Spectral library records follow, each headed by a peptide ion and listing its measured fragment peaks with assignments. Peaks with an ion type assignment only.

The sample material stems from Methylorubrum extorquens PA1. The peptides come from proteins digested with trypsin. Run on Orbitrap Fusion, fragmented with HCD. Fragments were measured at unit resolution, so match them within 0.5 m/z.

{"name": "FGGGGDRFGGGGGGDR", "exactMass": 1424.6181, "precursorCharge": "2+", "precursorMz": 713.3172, "peaks": [[175.13, 54, "y1"], [205.06, 9, "b2"], [273.17, 7, "y2-NH3"], [459.42, 8, "y10-H2O²⁺"], [461.15, 12, "y5"], [468.24, 79, "y10²⁺"], [473.27, 10, "b6-H2O"], [554.56, 8, "y12²⁺"], [575.40, 16, "y7"], [611.58, 11, "y14²⁺"], [615.17, 7, "y8-NH3"], [630.28, 12, "b7-NH3"], [632.33, 15, "y8"], [647.42, 12, "b7"], [704.55, 100, "p-H2O²⁺"], [779.36, 18, "y9"], [908.48, 7, "b10"], [1251.49, 72, "b15"], [1252.56, 26, "b15 isotope"]]}
Confidence in the match: very strong, 99%

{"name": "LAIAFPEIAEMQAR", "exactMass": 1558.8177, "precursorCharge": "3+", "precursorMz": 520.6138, "peaks": [[120.16, 9, "immonium F"], [157.15, 23, "a2 or y1-H2O"], [167.12, 14, "b2-H2O"], [175.05, 12, "y1"], [185.10, 28, "b2"], [246.06, 14, "y2"], [298.33, 17, "b3"], [369.31, 18, "b4"], [374.10, 29, "y3"], [375.18, 10, "y3 isotope"], [488.33, 9, "y4-NH3 or a5"], [505.24, 75, "y4"], [506.33, 15, "y4 isotope"], [513.75, 7, "y9-H2O²⁺"], [516.27, 23, "b5"], [522.74, 19, "y9²⁺"], [595.36, 11, "b6-H2O"], [634.35, 71, "y5"], [635.35, 9, "y5 isotope"], [705.36, 100, "y6"], [706.42, 21, "y6 isotope"], [742.52, 29, "b7"], [818.59, 28, "y7"], [819.47, 7, "y7 isotope"], [855.60, 7, "b8"], [947.65, 11, "y8"], [1044.55, 9, "y9"]]}
Confidence in the match: very strong, 99%

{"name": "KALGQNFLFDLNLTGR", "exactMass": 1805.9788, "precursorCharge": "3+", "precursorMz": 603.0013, "peaks": [[120.12, 100, "immonium F"], [157.11, 23, "y1-H2O or b3²⁺"], [175.04, 23, "y1"], [232.24, 21, "y2"], [333.18, 23, "y3"], [446.30, 31, "y4"], [560.34, 50, "y5"], [612.39, 29, "b6"], [673.42, 34, "y6"], [759.56, 35, "b7"], [788.53, 44, "y7 or b14²⁺"], [872.55, 21, "b8"], [935.54, 65, "y8"], [936.46, 41, "y8 isotope"], [1019.51, 29, "b9"]]}
Confidence in the match: very strong, 99%